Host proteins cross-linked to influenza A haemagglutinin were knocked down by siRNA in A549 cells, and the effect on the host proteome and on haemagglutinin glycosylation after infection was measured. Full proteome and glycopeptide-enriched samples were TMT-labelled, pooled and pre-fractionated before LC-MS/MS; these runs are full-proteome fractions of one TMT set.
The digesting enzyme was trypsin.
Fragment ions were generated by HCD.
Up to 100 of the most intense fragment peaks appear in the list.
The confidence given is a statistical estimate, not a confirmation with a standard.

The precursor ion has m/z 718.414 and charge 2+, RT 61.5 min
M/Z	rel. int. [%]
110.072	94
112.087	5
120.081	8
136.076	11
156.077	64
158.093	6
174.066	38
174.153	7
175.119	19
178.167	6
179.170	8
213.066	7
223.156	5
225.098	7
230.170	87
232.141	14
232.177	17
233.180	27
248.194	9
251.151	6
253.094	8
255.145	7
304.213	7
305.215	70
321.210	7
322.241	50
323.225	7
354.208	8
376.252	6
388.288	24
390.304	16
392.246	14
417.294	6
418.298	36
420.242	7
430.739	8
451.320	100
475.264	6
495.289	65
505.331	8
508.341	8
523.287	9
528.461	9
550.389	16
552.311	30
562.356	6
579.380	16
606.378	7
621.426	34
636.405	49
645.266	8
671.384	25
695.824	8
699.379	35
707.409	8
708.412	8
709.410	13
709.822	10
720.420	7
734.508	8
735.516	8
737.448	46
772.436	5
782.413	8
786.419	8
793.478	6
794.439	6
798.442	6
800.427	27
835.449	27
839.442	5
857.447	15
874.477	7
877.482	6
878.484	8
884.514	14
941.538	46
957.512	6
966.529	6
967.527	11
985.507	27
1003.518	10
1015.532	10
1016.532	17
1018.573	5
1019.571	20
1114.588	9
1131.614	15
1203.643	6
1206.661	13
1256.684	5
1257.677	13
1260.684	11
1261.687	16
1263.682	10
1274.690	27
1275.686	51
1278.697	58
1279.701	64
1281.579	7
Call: [TMTpro]-W[Trp->Kynurenin]GFTGQK[TMTpro] [0.90]
Calculated mass: 1434.8116 Da | Matched intensity: 33% | Backbone bonds with an ion: 6 of 6 | Species: Homo sapiens
Marked peaks: y1 at 451.320; y2 at 579.380; y3 at 636.405; y4 at 737.448; y5 at 884.514; y6 at 941.538; b1 at 495.289; b2 at 552.311; b3 at 699.379; b4 at 800.427; b5 at 857.447; b6 at 985.507; y2-NH3 at 562.356; y4-NH3 at 720.420; b4-H2O at 782.413; b5-H2O at 839.442; a3 at 671.384; a4 at 772.436; a6 at 957.512; precursor-H2O++ at 709.410; F immonium at 120.081; intact tag at 305.215